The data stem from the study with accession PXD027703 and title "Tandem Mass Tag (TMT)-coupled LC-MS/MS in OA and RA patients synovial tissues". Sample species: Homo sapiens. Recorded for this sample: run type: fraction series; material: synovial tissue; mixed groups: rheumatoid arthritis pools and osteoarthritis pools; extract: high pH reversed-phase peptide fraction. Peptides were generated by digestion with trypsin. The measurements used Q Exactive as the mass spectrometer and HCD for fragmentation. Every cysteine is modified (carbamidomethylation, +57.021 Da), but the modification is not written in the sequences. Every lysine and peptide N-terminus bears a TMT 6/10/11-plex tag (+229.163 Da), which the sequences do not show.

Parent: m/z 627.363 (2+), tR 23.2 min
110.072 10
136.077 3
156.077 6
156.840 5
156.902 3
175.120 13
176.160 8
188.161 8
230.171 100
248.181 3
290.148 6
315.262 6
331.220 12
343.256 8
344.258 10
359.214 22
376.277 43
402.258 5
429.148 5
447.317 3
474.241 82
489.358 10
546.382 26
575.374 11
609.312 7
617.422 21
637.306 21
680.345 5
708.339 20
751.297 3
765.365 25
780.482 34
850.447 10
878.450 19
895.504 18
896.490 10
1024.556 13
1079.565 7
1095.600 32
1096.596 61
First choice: EDYAGLK
Posterior probability: 99%
PTMs: only the fixed ones | Theoretical neutral mass: 1252.7069 Da | Matched intensity: 67% | Bonds covered: 6 of 6 | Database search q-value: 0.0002 | Source protein: Glutathione S-transferase omega-1 (GSTO1, P78417) | Neutral mass: 1252.711 Da
Ions assigned: 376.28 (y_1), 489.36 (y_2), 546.38 (y_3), 617.42 (y_4), 780.48 (y_5), 895.50 (y_6), 359.21 (b_1), 474.24 (b_2), 637.31 (b_3), 708.34 (b_4), 765.37 (b_5), 878.45 (b_6), 331.22 (a_1), 609.31 (a_3), 680.35 (a_4), 850.45 (a_6), 136.08 (imm(Y)), 230.17 (tag ion)